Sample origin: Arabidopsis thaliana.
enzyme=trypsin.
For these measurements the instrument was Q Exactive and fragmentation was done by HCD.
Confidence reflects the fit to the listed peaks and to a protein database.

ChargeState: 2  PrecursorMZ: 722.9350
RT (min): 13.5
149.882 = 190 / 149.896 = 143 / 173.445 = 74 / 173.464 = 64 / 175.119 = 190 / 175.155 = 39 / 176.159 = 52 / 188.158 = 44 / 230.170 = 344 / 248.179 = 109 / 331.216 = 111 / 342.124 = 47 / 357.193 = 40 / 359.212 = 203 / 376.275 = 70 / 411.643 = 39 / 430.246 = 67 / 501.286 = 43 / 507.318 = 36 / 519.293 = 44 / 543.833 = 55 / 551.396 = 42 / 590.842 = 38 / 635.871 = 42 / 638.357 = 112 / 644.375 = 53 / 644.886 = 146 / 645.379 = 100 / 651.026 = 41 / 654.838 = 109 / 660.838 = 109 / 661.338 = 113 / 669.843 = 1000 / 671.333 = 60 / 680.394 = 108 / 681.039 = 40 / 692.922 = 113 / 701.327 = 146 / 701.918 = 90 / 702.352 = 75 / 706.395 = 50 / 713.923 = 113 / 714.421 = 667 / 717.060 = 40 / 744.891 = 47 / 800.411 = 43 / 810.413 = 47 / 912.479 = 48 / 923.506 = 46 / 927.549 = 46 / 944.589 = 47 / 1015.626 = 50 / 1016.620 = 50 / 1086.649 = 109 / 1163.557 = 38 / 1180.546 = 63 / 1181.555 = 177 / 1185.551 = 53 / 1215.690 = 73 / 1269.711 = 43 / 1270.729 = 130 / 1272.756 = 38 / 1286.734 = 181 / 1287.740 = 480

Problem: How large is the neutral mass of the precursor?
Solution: The m/z less the proton mass (1.00728), all multiplied by 2, is 1443.855 Da.

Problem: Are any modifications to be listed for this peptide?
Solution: Yes, it carries a TMT 6/10/11-plex tag on the N-terminus and a TMT 6/10/11-plex tag on K8.

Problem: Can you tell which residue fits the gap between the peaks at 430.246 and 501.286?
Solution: The distance between the peaks is 71.040, which fits the residue mass of alanine (A), 71.037.

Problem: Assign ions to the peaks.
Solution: 175.12 y1 +R; 944.59 y6; 1015.63 y7 +A; 1086.65 y8 +A; 543.83 y8++; 359.21 b1 +(tmt)-E; 430.25 b2 +A; 501.29 b3 +A; 800.41 b6 +ANN; 1270.73 b8 +LK(tmt); 635.87 b8++; 927.55 y6-NH3; 331.22 a1; 713.92 prec-H2O++; 714.42 prec-NH3++; 230.17 intact tag

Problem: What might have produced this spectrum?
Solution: (tmt)-EAAANNLK(tmt)R (prob. 95%)

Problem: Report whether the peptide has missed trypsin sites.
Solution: Cleavage was missed after K8, for a total of 1.